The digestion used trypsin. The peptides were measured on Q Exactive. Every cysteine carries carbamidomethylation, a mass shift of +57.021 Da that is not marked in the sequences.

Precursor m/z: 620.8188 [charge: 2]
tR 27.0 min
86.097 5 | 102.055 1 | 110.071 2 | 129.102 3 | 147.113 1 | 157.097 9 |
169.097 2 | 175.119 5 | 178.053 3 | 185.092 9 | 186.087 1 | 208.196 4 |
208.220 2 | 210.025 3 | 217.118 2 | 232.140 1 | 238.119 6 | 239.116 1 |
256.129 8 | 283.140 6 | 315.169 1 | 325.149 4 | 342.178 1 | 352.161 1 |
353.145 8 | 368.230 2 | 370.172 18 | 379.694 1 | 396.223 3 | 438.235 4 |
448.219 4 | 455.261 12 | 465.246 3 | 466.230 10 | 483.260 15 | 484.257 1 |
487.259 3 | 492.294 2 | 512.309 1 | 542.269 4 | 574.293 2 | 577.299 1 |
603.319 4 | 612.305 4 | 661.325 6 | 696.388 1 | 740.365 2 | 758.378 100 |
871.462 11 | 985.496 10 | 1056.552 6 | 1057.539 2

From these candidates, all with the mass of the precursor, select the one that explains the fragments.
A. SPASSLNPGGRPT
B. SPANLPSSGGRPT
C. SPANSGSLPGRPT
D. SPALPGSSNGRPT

The answer is B.

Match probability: 99%
Fragment assignments: 86.097 = L/I immonium, 102.055 = y1-H2O, 157.097 = a2, 169.097 = int PA, 185.092 = b2, 186.087 = int AN, 217.118 = y2, 238.119 = b3-H2O, 256.129 = b3, 283.140 = int PAN, 342.178 = a4, 352.161 = b4-H2O, 353.145 = b4-NH3, 370.172 = b4, 379.694 = y8^2, 396.223 = int PANL, 455.261 = a5, 465.246 = b5-H2O, 466.230 = b5-NH3, 483.260 = b5, 484.257 = y10-H2O^2, 487.259 = y5, 542.269 = int PSSGGR, 574.293 = y6, 577.299 = y12^2, 612.305 = parent-NH3^2, 661.325 = y7, 740.365 = y8-H2O, 758.378 = y8, 871.462 = y9, 985.496 = y10, 1056.552 = y11